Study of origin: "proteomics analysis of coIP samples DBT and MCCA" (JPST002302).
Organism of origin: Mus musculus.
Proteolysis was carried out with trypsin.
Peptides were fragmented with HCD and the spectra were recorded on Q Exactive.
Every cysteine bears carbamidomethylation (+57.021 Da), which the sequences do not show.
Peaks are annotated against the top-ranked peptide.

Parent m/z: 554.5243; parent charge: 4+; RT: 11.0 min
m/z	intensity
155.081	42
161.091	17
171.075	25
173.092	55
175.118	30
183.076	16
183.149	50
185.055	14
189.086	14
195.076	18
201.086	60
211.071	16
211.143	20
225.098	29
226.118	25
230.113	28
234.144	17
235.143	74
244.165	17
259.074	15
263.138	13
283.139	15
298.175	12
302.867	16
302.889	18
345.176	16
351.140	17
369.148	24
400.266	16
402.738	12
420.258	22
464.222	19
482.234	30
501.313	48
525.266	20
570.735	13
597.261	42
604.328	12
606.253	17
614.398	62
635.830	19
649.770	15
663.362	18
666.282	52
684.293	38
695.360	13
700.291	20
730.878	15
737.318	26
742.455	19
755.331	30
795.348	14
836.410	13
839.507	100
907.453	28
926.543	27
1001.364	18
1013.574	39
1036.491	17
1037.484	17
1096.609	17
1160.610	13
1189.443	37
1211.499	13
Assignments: 244.165 is y2 | 400.266 is y3 | 501.313 is y4 | 614.398 is y5 | 742.455 is y6 | 839.507 is y7 | 420.258 is y7^2 | 926.543 is y8 | 1013.574 is y9 | 1160.610 is y10 | 695.360 is y12^2 | 730.878 is y13^2 | 225.098 is b2 | 369.148 is b4 | 482.234 is b5 | 597.261 is b6 | 684.293 is b7 | 755.331 is b8 | 737.318 is b15^2 | 1096.609 is y10-CH4SO | 635.830 is y11-H2O^2 | 663.362 is y12-CH4SO^2 | 351.140 is b4-H2O | 464.222 is b5-H2O | 666.282 is b7-H2O | 155.081 is int AT-H2O | 173.092 is int AT | 226.118 is int PQ | 230.113 is int TQ | 345.176 is int SGSL
Rank 1: HSGSLDSAATQM(+15.99)SSPQLTRPK
Confidence: 0.99
Alternative assignments: none found
Molecular formula: C90H151N29O34S
Error: -0.8 ppm
Share of listed intensity explained: 56%
Protein: PGC-1 and ERR-induced regulator in muscle protein 1 (Perm1, Q149B8)
Organism: Mus musculus
Neutral mass: 2214.068 Da